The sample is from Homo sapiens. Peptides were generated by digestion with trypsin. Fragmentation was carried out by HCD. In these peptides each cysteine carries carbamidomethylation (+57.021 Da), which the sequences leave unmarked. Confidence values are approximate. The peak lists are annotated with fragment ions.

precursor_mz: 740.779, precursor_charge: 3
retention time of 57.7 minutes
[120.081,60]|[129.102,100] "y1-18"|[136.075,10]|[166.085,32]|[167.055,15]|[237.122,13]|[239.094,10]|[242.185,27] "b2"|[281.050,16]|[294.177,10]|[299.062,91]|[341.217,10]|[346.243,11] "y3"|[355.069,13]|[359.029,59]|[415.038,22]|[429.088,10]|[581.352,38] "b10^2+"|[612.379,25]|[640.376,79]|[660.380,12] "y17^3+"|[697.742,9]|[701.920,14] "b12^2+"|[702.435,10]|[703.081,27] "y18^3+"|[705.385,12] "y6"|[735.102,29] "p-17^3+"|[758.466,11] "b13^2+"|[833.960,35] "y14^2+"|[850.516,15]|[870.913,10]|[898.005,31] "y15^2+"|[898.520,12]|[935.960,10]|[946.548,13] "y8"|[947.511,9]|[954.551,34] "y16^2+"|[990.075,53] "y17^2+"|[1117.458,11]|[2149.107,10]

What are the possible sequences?
  LKALKVEIEHLQLLMDKAK, probability 99%